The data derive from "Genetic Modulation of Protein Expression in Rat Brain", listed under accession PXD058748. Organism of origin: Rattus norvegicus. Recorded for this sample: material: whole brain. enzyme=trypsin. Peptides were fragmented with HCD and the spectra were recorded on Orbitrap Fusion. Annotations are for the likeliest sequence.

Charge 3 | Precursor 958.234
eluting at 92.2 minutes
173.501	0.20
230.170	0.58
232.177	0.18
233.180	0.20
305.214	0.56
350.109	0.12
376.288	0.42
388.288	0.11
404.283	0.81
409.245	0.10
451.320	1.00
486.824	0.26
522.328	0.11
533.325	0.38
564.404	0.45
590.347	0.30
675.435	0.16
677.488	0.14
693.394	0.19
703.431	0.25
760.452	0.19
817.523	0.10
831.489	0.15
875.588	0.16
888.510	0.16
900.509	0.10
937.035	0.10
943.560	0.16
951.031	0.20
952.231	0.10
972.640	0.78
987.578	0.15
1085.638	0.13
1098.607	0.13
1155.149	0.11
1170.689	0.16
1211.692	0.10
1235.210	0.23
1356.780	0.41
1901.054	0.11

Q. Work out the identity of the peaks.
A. 451.320 [y1 +K(tmtpro)], 564.404 [y2 +L], 677.488 [y3 +I], 875.588 [y5 +PT], 972.640 [y6 +P], 486.824 [y6++], 943.560 [y16++], 1085.638 [y20++], 1170.689 [y22++ +GL], 1235.210 [y23++ +E], 404.283 [b1 +(tmtpro)-V], 533.325 [b2 +E], 590.347 [b3 +G], 703.431 [b4 +L], 760.452 [b5 +G], 831.489 [b6 +A], 888.510 [b7 +G], 987.578 [b8 +V], 693.394 [b13++], 900.509 [b17++], 1901.054 [b18 +T], 951.031 [b18++], 1098.607 [b21++ +PPT], 1155.149 [b22++ +I], 1211.692 [b23++ +L], 376.288 [a1], 675.435 [a4], 952.231 [precursor-H2O+++], 409.245 [int(LTPP)], 522.328 [int(PPTIL)], 305.214 [whole tag]

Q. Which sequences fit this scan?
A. (tmtpro)-VEGLGAGVGGAGRPFGLTPPTILK(tmtpro) (0.99)

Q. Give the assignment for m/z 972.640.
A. What appears at m/z 972.640 is y6, namely the last 6 residues (PPTILK), charge 1+.

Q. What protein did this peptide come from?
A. SH3 and multiple ankyrin repeat domains protein 3 (Shank3, Q9JLU4), residues 1597 to 1620 (shared; other genes: 1).